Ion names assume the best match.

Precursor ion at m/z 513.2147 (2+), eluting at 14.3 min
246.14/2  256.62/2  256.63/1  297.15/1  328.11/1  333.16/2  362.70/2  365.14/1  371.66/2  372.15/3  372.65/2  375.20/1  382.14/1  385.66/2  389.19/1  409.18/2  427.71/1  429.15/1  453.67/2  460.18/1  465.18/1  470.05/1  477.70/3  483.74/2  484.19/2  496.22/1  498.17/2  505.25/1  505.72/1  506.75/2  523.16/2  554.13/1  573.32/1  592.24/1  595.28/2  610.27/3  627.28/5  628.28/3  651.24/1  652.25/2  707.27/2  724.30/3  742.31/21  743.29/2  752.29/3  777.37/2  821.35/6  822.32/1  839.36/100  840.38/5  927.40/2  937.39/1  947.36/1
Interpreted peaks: {"y3": 375.20, "y4 2+": 256.63, "y5": 627.28, "y6": 742.31, "y6 2+": 371.66, "y7": 839.36, "y8 2+": 477.70, "b6": 651.24, "y6-H2O": 724.30, "y7-H2O": 821.35, "y7-NH3": 822.32, "int(DHE)": 382.14}
Candidate: ADPDDHEAR
Estimated confidence: 0.99
Could also be: none in contention
Mods: none
Precursor error: -6.0 ppm
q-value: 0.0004
Peptide ends: one end was not made by the enzyme

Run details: Organism: Caulobacter vibrioides NA1000. Sample conditions: strain: NA1000; medium: PYE. Cleavage enzyme: trypsin. The data come from timsTOF Pro.